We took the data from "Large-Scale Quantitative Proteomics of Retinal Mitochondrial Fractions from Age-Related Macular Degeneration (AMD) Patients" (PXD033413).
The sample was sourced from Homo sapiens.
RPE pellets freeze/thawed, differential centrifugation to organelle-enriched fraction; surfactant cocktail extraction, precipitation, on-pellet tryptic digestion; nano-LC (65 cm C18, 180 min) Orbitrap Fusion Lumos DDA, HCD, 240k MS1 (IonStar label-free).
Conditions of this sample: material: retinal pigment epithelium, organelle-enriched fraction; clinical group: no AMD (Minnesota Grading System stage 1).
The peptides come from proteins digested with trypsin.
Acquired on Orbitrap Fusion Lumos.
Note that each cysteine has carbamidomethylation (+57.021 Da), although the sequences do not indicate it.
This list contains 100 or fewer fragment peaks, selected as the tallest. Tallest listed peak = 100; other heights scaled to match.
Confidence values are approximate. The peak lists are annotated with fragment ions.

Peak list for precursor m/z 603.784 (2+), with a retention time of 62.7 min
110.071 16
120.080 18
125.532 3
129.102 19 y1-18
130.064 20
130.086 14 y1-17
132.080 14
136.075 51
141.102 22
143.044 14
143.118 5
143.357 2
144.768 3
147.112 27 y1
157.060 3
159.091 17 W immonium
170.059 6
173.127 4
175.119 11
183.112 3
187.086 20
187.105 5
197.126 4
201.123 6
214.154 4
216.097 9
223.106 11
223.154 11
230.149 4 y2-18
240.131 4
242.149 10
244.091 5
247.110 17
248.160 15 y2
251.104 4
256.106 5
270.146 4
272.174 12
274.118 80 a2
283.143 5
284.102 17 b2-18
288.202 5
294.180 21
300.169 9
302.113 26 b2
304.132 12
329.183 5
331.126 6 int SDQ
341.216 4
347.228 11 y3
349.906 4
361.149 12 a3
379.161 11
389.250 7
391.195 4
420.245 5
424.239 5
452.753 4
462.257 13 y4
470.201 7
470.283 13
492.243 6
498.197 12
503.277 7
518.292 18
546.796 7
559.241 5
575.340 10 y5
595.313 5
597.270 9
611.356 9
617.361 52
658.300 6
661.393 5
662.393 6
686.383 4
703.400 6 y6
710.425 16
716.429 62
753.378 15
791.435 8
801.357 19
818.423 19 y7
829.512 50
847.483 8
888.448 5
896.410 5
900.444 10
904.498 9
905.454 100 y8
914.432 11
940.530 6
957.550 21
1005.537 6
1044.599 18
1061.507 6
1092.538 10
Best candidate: DWSDQIDVTK
ID confidence: high
Also possible: -
Modifications: none
Molecular formula: C52H79N13O20
Theoretical neutral mass: 1205.5564 Da
Backbone bonds with an ion: 8 of 9
Taxon: Homo sapiens
Order not shown by the fragments: D1-W2
Apparently also in the isolation window: YSQLVVETIR (2+), giving y1 175.119, b2 251.104, y2 288.202, b3 379.161, y3 389.250, b4 492.243, y4 518.292, y5 617.361, y6 716.429, y7 829.512, y9 1044.599